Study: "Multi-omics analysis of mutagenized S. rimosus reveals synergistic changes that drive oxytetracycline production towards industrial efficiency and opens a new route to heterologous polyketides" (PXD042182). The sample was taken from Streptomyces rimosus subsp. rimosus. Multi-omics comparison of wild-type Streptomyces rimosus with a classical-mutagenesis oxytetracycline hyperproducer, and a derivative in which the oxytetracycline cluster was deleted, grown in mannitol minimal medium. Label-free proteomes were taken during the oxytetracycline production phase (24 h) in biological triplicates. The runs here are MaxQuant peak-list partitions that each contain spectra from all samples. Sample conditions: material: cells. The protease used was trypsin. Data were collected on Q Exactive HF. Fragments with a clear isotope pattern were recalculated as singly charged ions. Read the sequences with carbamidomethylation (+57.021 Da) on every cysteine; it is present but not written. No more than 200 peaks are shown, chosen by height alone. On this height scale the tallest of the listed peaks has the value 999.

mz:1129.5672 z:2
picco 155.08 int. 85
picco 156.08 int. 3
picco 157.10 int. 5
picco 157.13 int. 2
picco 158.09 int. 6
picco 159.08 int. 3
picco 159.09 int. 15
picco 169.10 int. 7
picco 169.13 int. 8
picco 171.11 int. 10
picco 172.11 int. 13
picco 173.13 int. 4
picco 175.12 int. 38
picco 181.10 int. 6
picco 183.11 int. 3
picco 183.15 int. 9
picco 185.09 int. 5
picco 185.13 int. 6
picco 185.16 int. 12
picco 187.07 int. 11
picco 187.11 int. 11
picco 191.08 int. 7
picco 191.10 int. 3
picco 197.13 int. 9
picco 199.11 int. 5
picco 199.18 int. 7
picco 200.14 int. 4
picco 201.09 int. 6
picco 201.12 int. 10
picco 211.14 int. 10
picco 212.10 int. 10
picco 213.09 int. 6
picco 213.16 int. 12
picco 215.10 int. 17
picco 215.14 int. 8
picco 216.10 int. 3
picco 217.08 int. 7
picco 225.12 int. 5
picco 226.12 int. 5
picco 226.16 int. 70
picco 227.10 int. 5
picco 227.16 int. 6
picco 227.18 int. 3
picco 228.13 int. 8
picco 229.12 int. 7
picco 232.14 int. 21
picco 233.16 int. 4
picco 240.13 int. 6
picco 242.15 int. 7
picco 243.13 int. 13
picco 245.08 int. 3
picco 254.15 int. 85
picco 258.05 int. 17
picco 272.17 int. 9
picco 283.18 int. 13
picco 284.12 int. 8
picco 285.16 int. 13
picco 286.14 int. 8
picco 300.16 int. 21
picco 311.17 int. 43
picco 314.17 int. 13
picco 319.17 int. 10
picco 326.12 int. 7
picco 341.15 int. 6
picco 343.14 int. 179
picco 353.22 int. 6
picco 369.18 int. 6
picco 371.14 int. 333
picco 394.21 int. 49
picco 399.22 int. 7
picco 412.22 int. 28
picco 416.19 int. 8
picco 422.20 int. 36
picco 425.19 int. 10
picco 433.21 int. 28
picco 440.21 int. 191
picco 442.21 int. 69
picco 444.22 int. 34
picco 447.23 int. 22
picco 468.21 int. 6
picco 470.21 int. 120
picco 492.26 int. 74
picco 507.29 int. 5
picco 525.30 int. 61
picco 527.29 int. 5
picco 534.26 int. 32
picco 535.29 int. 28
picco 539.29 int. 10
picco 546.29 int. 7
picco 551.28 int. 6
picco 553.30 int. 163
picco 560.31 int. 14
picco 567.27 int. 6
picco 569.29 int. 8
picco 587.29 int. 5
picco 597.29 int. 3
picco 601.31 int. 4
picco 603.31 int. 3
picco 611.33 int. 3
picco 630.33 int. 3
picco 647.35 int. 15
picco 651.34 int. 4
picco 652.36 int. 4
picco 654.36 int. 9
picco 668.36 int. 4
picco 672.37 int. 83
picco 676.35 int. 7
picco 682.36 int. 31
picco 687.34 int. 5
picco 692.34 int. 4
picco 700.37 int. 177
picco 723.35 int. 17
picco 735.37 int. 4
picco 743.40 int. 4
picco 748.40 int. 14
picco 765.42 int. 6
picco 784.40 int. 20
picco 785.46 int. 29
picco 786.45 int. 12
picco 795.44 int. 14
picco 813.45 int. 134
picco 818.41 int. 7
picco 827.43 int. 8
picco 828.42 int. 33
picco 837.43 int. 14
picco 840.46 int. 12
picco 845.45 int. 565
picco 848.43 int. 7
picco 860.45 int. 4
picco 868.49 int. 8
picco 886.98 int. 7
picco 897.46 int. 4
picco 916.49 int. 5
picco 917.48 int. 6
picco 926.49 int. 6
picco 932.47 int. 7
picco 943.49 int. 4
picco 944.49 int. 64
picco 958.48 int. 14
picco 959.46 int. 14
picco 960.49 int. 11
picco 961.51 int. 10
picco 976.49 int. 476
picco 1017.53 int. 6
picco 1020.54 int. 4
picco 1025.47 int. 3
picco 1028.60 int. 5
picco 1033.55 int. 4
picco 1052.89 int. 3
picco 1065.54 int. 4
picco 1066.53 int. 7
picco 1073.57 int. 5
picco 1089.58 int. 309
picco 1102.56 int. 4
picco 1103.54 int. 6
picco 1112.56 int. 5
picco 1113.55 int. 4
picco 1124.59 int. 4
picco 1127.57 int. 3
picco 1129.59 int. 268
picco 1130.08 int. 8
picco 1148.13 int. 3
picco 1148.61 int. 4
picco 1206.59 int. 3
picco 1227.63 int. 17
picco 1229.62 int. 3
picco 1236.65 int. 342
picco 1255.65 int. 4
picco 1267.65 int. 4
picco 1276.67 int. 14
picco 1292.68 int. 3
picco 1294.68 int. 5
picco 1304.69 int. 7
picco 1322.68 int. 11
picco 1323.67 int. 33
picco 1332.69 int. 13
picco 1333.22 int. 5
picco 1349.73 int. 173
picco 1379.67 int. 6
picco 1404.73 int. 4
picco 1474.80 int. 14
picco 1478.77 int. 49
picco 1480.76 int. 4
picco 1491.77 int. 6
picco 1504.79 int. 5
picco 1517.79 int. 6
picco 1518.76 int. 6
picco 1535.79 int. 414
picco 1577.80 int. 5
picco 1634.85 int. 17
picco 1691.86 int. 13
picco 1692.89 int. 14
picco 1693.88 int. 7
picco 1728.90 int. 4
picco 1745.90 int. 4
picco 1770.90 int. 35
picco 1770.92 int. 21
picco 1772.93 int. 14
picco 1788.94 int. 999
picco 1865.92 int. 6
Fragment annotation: 175.12 (y1 +R), 232.14 (y2 +G), 319.17 (y3 +S), 433.21 (y4 +N), 534.26 (y5 +T), 647.35 (y6 +L), 748.40 (y7 +T), 845.45 (y8 +P), 976.49 (y9 +M), 1089.58 (y10 +I), 1236.65 (y11 +F), 1349.73 (y12 +L), 1478.77 (y13 +E), 1535.79 (y14 +G), 1634.85 (y15 +V), 1788.94 (y17 +PG), 258.05 (b2 +CN[-17.0265]), 371.14 (b3 +L), 470.21 (b4 +V), 723.35 (b7 +PGV), 158.09 (y1-NH3), 416.19 (y4-NH3), 630.33 (y6-NH3), 827.43 (y8-H2O), 828.42 (y8-NH3), 958.48 (y9-H2O), 959.46 (y9-NH3), 1332.69 (y12-NH3), 1517.79 (y14-H2O), 1518.76 (y14-NH3), 1770.92 (y17-H2O), 343.14 (a3), 442.21 (a4), 155.08 (int. PG), 157.10 (int. GV), 159.08 (int. GE-CO), 169.13 (int. VP-CO), 171.11 (int. PT-CO), 181.10 (int. PT-H2O), 185.16 (int. LV-CO), 187.07 (int. GE), 197.13 (int. VP), 199.11 (int. PT), 213.16 (int. LV), 215.14 (int. TL), 216.10 (int. TN), 225.12 (int. EL-H2O), 243.13 (int. EL), 254.15 (int. VPG), 286.14 (int. VGE), 300.16 (int. GEL), 311.17 (int. PGVG), 353.22 (int. VPGV), 399.22 (int. VGEL), 440.21 (int. PGVGE), 447.23 (int. GELF), 527.29 (int. PTLTN), 553.30 (int. PGVGEL), 156.08 (int. PG 13C)
Best match: CN[-17.0265]LVPGVGELFIMPTLTNSGR [favoured, 75%]; or something else [outside chance, 25%]
Precursor neutral mass: 2257.120 Da